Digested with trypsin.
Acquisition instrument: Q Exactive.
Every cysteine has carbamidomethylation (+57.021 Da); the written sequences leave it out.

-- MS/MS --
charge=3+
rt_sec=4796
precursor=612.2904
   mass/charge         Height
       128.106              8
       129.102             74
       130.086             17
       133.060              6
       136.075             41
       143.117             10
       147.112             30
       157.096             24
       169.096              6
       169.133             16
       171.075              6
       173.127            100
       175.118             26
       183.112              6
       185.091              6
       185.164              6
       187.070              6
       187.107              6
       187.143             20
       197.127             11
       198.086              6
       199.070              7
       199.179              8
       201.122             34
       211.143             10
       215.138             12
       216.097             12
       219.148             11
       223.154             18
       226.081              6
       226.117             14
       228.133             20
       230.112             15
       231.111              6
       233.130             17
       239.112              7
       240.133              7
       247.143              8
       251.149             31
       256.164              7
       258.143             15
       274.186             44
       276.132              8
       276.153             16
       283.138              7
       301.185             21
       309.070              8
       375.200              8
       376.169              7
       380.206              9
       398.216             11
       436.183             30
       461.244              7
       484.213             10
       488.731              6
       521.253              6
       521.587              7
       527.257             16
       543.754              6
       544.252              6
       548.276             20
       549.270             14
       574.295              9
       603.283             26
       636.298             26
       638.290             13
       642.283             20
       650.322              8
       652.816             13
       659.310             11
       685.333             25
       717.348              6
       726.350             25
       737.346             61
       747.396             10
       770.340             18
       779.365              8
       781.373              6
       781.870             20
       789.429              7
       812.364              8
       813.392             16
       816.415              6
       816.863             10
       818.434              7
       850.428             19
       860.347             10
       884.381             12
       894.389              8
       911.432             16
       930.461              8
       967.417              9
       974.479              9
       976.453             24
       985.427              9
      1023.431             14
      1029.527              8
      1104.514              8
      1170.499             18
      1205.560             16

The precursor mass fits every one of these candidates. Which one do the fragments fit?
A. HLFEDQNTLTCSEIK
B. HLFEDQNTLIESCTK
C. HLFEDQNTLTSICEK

It is C, HLFEDQNTLTSICEK.

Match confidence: very high, 99%
Ion assignments:
| m/z | ion |
|---|---|
| 129.102 | y1-H2O |
| 130.086 | y1-NH3 |
| 147.112 | y1 |
| 223.154 | a2 |
| 251.149 | b2 |
| 258.143 | y2-H2O |
| 276.153 | y2 |
| 380.206 | b3-H2O |
| 398.216 | b3 |
| 436.183 | y3 |
| 484.213 | b8-H2O++ |
| 527.257 | b4 |
| 549.270 | y4 |
| 636.298 | y5 |
| 642.283 | b5 |
| 737.346 | y6 |
| 770.340 | b6 |
| 850.428 | y7 |
| 884.381 | b7 |
| 967.417 | b8-H2O |
| 985.427 | b8 |